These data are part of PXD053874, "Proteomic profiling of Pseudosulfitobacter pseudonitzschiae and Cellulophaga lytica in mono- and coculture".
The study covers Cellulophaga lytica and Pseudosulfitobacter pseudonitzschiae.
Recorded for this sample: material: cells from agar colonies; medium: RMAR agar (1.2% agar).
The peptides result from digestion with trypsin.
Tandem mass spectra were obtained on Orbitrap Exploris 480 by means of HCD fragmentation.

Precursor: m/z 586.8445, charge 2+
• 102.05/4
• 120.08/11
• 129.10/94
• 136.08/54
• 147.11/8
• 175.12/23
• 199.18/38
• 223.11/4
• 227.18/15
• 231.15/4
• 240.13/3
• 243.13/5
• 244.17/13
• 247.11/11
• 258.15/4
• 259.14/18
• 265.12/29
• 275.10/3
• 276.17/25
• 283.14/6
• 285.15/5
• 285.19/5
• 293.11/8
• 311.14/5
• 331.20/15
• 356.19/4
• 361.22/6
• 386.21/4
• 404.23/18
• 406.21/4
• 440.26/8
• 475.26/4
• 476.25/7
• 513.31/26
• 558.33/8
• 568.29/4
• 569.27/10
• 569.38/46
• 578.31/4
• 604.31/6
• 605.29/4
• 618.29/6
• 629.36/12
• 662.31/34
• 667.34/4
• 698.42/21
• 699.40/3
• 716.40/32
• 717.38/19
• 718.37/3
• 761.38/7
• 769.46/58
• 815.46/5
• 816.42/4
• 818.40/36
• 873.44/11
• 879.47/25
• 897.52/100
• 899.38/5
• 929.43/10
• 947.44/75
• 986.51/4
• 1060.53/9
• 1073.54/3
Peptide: FKQAEPLLAR
How sure: confident, 99%
PTMs: none
Theoretical neutral mass: 1171.6713 Da
Precursor mass error: +2.6 ppm
Share of listed intensity explained: 33%
From protein: Protein translocase subunit SecA (secA, F0RFD6)
Location: 1103-1112
Organism: Cellulophaga lytica
Observed mass: 1171.674 Da
Residues whose order the peaks leave open: P6-A9
Annotated peaks:
• 102.05/4 = E immonium
• 120.08/11 = F immonium
• 129.10/94 = unknown
• 136.08/54 = unknown
• 147.11/8 = unknown
• 175.12/23 = y(1)
• 199.18/38 = unknown
• 223.11/4 = unknown
• 227.18/15 = unknown
• 231.15/4 = unknown
• 240.13/3 = unknown
• 243.13/5 = unknown
• 244.17/13 = unknown
• 247.11/11 = unknown
• 258.15/4 = unknown
• 259.14/18 = unknown
• 265.12/29 = unknown
• 275.10/3 = unknown
• 276.17/25 = b(2)
• 283.14/6 = unknown
• 285.15/5 = unknown
• 285.19/5 = unknown
• 293.11/8 = unknown
• 311.14/5 = unknown
• 331.20/15 = unknown
• 356.19/4 = unknown
• 361.22/6 = unknown
• 386.21/4 = unknown
• 404.23/18 = b(3)
• 406.21/4 = unknown
• 440.26/8 = y(8)-H2O^2
• 475.26/4 = unknown
• 476.25/7 = unknown
• 513.31/26 = y(9)^2
• 558.33/8 = unknown
• 568.29/4 = unknown
• 569.27/10 = unknown
• 569.38/46 = y(5)
• 578.31/4 = unknown
• 604.31/6 = b(5)
• 605.29/4 = unknown
• 618.29/6 = unknown
• 629.36/12 = unknown
• 662.31/34 = unknown
• 667.34/4 = unknown
• 698.42/21 = y(6)
• 699.40/3 = unknown
• 716.40/32 = unknown
• 717.38/19 = unknown
• 718.37/3 = unknown
• 761.38/7 = unknown
• 769.46/58 = y(7)
• 815.46/5 = unknown
• 816.42/4 = unknown
• 818.40/36 = unknown
• 873.44/11 = unknown
• 879.47/25 = unknown
• 897.52/100 = y(8)
• 899.38/5 = unknown
• 929.43/10 = unknown
• 947.44/75 = unknown
• 986.51/4 = unknown
• 1060.53/9 = unknown
• 1073.54/3 = unknown
Probable co-eluting peptide: IIEGVGEDVSR [z=2] - b(2) (227.18), y(3) (361.22), y(4) (476.25), y(5) (605.29), y(6) (662.31), y(7) (761.38), y(8) (818.40), y(9) (947.44), y(10) (1060.53)